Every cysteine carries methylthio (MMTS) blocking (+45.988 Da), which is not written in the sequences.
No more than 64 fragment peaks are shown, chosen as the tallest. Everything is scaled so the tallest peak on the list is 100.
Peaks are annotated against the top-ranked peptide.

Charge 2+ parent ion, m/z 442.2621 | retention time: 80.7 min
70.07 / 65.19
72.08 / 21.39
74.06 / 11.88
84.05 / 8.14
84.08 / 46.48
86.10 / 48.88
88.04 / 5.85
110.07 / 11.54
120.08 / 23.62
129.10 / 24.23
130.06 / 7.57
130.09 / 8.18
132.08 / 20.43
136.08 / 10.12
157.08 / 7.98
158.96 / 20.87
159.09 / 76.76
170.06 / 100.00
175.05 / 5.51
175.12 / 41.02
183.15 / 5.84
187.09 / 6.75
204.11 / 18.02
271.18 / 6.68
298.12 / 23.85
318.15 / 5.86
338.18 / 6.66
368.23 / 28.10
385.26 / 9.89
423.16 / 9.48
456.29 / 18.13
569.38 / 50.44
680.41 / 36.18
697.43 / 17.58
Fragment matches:
- y1, 175.12
- y3, 385.26
- y4, 456.29
- y5, 569.38
- y6, 697.43
- y2-NH3, 271.18
- y3-NH3, 368.23
- y6-NH3, 680.41
- b2-NH3, 298.12
- immonium P, 70.07
- immonium Q-NH3, 84.05
- immonium L/I, 86.10
- immonium W, 159.09
Likeliest peptide: WQLAPLR (confident, 99%)
Formula: C42H66N12O9
Theoretical neutral mass: 882.5076 Da
From protein: PHD finger protein 3 (PHF3, Q92576)
Protein positions: 851-857
Taxon: Homo sapiens
Measured neutral mass: 882.510 Da
Stretches of unproven order: P5-L6

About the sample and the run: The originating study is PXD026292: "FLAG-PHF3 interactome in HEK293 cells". Sample origin: Homo sapiens. Experimental condition: strain: HEK293T; material: cells (anti-FLAG immunoprecipitate); time: 48 h after transfection; extract: glycine eluate, trypsin digest. The digestion used trypsin. Fragmentation: HCD; instrument: Q Exactive.